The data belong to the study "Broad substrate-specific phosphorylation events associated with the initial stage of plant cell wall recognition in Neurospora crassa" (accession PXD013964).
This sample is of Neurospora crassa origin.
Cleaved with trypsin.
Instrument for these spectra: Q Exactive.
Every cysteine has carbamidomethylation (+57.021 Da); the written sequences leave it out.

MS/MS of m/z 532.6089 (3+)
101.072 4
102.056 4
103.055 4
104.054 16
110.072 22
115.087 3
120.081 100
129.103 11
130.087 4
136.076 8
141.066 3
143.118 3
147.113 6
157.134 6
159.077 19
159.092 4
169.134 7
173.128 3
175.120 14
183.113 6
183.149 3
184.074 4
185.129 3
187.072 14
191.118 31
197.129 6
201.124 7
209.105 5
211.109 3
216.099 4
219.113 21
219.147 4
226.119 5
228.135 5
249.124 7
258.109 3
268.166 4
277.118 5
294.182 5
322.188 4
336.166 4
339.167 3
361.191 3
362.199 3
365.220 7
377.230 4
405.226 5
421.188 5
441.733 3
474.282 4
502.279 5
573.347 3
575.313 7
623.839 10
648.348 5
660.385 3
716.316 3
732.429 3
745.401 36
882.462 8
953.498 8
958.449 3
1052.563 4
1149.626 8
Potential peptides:
#1 FAMPPVAHPSSWLR (99%)
Mods: none
Formula: C75H110N20O17S
Mass error: -1.9 ppm
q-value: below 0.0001
Protein match: Proteasome subunit beta (pcb-5, Q7SD84)
Organism: Neurospora crassa
Neutral mass: 1594.805 Da
Stretches of unproven order: F1-A2, W12-L13
Assignments:
104.05	immonium M
110.07	immonium H
120.08	immonium F
159.09	immonium W
169.13	internal PV-CO
175.12	y_1
191.12	a_2
197.13	internal PV
209.11	internal AH
219.11	b_2
268.17	internal PVA
294.18	internal PPV
365.22	internal PPVA
405.23	internal PVAH
441.73	y_7 2+
474.28	y_3
502.28	internal PPVAH
575.31	y_10 2+
623.84	y_11 2+
648.35	y_5
745.40	y_6
882.46	y_7
953.50	y_8
1052.56	y_9
1149.63	y_10